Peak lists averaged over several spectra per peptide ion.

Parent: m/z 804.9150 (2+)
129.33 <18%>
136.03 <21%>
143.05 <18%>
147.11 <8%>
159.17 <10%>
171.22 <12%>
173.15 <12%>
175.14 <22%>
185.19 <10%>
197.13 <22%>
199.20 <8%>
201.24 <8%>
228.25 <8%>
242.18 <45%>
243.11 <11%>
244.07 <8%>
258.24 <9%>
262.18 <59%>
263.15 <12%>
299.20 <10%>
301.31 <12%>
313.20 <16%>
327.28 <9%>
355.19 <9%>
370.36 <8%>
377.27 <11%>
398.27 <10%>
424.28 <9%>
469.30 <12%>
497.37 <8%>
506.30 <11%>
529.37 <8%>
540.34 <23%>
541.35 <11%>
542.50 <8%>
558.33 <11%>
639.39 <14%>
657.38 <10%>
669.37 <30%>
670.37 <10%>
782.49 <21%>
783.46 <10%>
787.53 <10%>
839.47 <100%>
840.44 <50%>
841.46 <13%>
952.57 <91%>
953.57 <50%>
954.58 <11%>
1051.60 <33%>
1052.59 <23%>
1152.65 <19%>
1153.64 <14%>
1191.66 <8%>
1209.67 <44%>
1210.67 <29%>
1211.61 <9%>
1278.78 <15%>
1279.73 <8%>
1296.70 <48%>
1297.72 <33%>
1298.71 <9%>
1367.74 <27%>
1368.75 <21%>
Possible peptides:
1) AAVASGTVLGLYEDSR | secure, 99%
Modified residues: none
Backbone bonds with an ion: 14 of 15
Fragment matches: 175.14: y1, 262.18: y2, 377.27: y3, 506.30: y4, 669.37: y5, 782.49: y6, 839.47: y7, 952.57: y8, 1051.60: y9, 1152.65: y10, 1209.67: y11, 1296.70: y12, 1367.74: y13, 143.05: b2, 242.18: b3, 313.20: b4, 558.33: b7, 657.38: b8, 1191.66: y11-H2O, 540.34: b7-H2O, 639.39: b8-H2O, 136.03: Imm-Y, 541.35: b7-H2O iso1, 670.37: y5 iso1, 783.46: y6 iso1, 840.44: y7 iso1, 953.57: y8 iso1, 1052.59: y9 iso1, 1153.64: y10 iso1, 1210.67: y11 iso1, 1297.72: y12 iso1, 1368.75: y13 iso1

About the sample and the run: Species: Zea mays. Fragmentation was carried out by HCD. Fragment masses are of low resolution, good to about 0.5 m/z.